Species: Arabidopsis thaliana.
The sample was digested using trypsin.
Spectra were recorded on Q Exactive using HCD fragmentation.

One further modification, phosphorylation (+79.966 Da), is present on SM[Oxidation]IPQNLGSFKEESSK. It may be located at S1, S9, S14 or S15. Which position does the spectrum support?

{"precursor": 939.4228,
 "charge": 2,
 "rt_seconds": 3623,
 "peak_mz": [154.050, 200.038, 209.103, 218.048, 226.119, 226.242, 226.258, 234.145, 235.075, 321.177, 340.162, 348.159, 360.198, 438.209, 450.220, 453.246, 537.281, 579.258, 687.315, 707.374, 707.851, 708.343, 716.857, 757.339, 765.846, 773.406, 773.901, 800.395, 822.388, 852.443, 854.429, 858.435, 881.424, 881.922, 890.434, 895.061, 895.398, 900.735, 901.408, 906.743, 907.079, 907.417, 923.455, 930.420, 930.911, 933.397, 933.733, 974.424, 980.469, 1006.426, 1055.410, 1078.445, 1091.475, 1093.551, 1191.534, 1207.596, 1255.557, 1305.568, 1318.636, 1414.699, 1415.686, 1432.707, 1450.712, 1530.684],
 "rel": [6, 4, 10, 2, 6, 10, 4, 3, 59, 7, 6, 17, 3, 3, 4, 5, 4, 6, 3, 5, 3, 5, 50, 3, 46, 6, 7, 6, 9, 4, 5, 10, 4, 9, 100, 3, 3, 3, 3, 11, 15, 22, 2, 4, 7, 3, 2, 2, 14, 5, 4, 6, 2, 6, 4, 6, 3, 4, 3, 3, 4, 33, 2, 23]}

Fits S9, not S14: y3 at 321.177, y5 at 579.258 and y7 at 854.429. Placement on S9 fits y3 at 321.177, y5 at 579.258 and y7 at 854.429; placement on S15 does not. Checked against b2 at 235.075, y13++ at 765.846 and y13 at 1530.684: S9 fits, no fit for S1. The modification is assigned to S9: SM[Oxidation]IPQNLGS[Phospho]FKEESSK.

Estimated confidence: 0.99
Identified fragments:
226.119	int PQ
234.145	y2
235.075	b2
321.177	y3
340.162	int PQN
348.159	b3
450.220	y4
453.246	int IPQN
579.258	y5
687.315	b6
716.857	y13-H3PO4++
757.339	y13-NH3++
765.846	y13++
773.406	y14-H3PO4++
773.901	y14-H3PO4++ M+1
800.395	b7
822.388	y14++
854.429	y7
890.434	precursor-H3PO4++
907.417	precursor-CH4SO++
923.455	y8-H3PO4
930.420	precursor-H2O++
930.911	precursor-NH3++
980.469	y9-H3PO4
1078.445	y9
1093.551	y10-H3PO4
1191.534	y10
1207.596	y11-H3PO4
1305.568	y11
1432.707	y13-H3PO4
1530.684	y13